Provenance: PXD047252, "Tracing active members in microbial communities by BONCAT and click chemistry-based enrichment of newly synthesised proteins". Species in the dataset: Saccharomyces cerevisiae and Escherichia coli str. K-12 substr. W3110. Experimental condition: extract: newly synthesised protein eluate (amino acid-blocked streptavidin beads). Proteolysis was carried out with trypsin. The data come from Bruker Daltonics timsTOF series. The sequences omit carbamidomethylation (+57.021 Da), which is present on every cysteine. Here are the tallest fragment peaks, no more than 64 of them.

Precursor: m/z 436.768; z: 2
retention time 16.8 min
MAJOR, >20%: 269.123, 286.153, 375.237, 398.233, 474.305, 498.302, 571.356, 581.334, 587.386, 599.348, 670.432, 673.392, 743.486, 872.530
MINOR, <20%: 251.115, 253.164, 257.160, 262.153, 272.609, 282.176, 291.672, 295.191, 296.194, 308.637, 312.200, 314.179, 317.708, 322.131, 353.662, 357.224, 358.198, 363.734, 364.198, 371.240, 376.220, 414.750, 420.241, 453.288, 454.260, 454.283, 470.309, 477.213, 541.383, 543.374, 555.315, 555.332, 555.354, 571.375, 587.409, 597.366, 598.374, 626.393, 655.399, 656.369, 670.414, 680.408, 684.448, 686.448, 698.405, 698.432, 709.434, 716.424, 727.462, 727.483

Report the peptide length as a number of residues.
Residue count: 7.

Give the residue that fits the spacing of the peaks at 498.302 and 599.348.
The match is threonine (T): gap 101.046, residue mass 101.048.

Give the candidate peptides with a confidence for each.
ERLVTVR, 99%

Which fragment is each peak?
{"y3 +TVR": 375.237, "y4 +V": 474.305, "y5 +L": 587.386, "y6 +R": 743.486, "b2 +ER": 286.153, "b4 +LV": 498.302, "b5 +T": 599.348, "b6 +V": 698.432, "y2-NH3": 257.160, "y3-H2O": 357.224, "y6-NH3(2+)": 363.734, "b2-NH3": 269.123, "b5-H2O": 581.334, "b5-NH3(2+)": 291.672, "b6-H2O": 680.408, "a3": 371.240, "a4": 470.309, "a5": 571.356, "parent": 872.530}

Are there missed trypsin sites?
Yes, 1: after R2.

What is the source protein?
Inosine-5'-monophosphate dehydrogenase (guaB, P0ADG8, Escherichia coli), residues 157 to 163.

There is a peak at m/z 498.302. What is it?
The signal at m/z 498.302 is annotated b4: the first 4 residues (ERLV), charge 1+.

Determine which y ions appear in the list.
y3, y4, y5 and y6.